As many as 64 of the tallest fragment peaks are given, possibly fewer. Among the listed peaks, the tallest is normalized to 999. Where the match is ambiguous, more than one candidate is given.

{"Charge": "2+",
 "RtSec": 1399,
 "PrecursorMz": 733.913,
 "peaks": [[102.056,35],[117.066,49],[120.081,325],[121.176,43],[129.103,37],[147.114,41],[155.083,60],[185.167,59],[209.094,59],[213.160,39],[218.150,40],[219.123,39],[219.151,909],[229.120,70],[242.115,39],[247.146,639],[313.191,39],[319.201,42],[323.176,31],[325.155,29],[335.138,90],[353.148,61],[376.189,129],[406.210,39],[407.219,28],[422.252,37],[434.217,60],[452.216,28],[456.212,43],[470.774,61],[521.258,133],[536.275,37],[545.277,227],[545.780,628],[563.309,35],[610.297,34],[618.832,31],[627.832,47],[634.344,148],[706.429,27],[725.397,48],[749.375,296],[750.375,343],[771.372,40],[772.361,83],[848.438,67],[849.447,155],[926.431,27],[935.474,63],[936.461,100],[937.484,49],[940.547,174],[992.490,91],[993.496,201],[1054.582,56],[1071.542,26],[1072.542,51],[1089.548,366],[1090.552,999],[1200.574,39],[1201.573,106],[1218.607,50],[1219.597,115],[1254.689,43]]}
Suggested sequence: LVEANPHFVTALR
ID confidence: 95%
Mods: none
Calculated monoisotopic mass: 1465.8041 Da
Explained intensity: 32%
Bonds covered: 6 of 12
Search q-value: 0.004
Residues whose order the peaks leave open: L1-V2, F8-R13
Peak assignments: imm E at 102.056, imm F at 120.081, a2 at 185.167, b2 at 213.160, y7²⁺ at 422.252, y8²⁺ at 470.774, b10-H2O²⁺ at 545.780, y10²⁺ at 563.309, y11-H2O²⁺ at 618.832, y11²⁺ at 627.832, y6 at 706.429, p-NH3²⁺ at 725.397, y8 at 940.547, y9 at 1054.582, b10-H2O at 1090.552
Likely co-fragmented peptide: FVEPGSVDLSDTAK, 2+, precursor 732.87. Ions: y1 at 147.114, y2 at 218.150, b2 at 247.146, y3 at 319.201, b3 at 376.189, y5 at 521.258, y6 at 634.344, y7 at 749.375, y8 at 848.438, y9 at 935.474, y10 at 992.490, y11 at 1089.548

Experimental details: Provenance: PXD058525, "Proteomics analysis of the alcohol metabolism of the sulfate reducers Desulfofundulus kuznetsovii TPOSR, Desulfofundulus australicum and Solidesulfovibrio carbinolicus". Sample details: material: cells; genotype: wild type; treatment: electron donor: ethanol; dose: 20 mM; medium: sulfate basal medium with cobalt and vitamin B12; time: mid-exponential phase. Cleavage enzyme: trypsin. Peptides were fragmented with HCD and the spectra were recorded on Orbitrap Exploris 480.